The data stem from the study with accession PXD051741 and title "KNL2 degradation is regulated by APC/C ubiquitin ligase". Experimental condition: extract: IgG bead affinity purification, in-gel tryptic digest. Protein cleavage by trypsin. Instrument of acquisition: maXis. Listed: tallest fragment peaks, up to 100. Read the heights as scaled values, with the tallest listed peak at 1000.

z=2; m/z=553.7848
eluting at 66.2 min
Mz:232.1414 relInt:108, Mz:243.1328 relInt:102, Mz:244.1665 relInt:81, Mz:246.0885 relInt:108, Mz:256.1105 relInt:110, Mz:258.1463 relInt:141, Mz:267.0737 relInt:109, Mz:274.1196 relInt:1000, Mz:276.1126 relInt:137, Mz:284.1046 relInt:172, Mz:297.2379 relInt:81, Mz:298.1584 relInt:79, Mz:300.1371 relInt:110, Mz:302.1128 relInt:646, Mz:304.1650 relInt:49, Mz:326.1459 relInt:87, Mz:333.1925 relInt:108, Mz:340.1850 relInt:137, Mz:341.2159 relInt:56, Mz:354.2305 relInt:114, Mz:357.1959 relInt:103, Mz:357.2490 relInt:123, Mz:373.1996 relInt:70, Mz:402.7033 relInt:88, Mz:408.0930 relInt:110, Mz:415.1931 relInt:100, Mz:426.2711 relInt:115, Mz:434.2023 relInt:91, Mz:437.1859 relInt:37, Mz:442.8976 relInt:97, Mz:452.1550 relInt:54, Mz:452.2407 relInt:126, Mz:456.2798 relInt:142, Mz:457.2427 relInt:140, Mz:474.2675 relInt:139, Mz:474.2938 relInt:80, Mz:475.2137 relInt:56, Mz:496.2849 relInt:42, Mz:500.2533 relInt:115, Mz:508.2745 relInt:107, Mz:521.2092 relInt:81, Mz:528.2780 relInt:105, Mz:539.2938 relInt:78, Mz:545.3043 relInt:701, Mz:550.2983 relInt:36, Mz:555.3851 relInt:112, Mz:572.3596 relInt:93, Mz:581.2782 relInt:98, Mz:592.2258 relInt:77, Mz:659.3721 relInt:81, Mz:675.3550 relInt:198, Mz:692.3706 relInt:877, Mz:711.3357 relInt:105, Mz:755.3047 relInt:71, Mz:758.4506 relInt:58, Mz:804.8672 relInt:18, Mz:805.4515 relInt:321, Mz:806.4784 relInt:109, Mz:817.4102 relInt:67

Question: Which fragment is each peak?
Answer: 232.1414 y2 +GR; 474.2675 y4 +LE; 545.3043 y5 +A; 692.3706 y6 +F; 805.4515 y7 +L; 302.1128 b2 +DW; 415.1931 b3 +L; 457.2427 y4-NH3; 528.2780 y5-NH3; 675.3550 y6-NH3; 284.1046 b2-H2O; 274.1196 a2; 243.1328 internal-LE

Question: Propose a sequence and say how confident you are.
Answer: DWLFALEGR
P(correct): 99%